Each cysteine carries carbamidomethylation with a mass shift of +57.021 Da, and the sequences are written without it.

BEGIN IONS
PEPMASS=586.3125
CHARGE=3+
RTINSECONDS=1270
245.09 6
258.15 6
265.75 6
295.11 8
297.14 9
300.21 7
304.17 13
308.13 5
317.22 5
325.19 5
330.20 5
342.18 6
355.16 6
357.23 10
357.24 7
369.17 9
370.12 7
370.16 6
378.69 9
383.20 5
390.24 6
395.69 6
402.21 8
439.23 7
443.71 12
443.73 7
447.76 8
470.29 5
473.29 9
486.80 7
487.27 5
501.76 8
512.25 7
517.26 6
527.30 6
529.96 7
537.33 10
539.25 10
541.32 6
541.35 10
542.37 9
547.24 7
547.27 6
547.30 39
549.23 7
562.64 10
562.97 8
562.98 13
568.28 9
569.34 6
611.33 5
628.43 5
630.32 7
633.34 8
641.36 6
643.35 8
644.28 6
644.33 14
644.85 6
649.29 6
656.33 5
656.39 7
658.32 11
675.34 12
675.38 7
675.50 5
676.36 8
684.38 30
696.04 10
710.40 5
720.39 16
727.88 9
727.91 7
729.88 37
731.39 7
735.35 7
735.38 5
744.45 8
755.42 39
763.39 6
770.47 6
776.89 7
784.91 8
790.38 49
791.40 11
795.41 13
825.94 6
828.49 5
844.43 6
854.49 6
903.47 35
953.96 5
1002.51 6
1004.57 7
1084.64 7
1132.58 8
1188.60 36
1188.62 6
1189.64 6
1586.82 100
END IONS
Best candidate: AVKGNVGEVLDQKDER [0.99]
Modifications: none; Bonds covered: 9 of 15; Protein: ABC transporter E family member 2 (ABCE2, Q8LPJ4); Organism: Arabidopsis thaliana
Fragment ions: y2 = 304.17; y5 = 675.34; y6 = 790.38; y6^2+ = 395.69; y7 = 903.47; y8 = 1002.51; y8^2+ = 501.76; y10 = 1188.60; y11^2+ = 644.33; y13^2+ = 729.88; y14 = 1586.82; b6 = 569.34; b8 = 755.42; b9 = 854.49; y5-17 = 658.32; y14-18^2+ = 784.91

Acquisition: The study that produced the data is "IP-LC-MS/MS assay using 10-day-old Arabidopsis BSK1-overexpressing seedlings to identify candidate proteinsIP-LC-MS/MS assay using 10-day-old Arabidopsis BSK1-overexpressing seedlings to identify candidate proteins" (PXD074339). The material is from Arabidopsis thaliana. Recorded for this sample: material: seedlings; time: 10 days; extract: anti-GFP immunoprecipitation. Cleavage enzyme: trypsin. Run on timsTOF Pro, fragmented with CID.